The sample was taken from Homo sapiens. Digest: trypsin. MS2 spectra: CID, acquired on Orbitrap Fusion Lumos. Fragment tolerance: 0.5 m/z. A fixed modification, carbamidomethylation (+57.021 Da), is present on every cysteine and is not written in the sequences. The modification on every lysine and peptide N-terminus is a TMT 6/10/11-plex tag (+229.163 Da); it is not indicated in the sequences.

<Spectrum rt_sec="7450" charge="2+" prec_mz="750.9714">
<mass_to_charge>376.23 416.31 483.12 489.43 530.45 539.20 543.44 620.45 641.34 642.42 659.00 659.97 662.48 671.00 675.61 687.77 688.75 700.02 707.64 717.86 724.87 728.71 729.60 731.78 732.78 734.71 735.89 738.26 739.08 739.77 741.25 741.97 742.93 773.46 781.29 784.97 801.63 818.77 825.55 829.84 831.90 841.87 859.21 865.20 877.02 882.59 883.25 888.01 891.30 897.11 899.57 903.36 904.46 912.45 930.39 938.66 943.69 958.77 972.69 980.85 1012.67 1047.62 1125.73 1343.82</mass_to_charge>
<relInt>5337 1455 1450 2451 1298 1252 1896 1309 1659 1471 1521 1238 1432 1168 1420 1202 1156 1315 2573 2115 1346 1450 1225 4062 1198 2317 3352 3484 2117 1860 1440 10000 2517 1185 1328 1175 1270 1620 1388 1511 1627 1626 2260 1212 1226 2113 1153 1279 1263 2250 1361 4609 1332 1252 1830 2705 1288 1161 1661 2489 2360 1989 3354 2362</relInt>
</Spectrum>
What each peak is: 741.97 [parent-18^2+] | 376.23 [y1] | 731.78 [y4] | 1125.73 [b8] | 489.43 [y2] | 1012.67 [b7] | 882.59 [b6-17] | 543.44 [y7^2+] | 972.69 [y6] | 416.31 [b2] | 899.57 [b6] | 732.78 [y4 13C]
Putative IDs:
1) GELIQELIK, probability 0.99
Formula: C63[13C]8H123N13[15N]2O19
Calculated mass: 1499.9329 Da
Intensity explained: 29%
Bond coverage: 6 of 8
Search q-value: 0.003
Organism: Homo sapiens
Precursor neutral mass: 1499.928 Da
Order not shown by the fragments: G1-E2, I4-Q5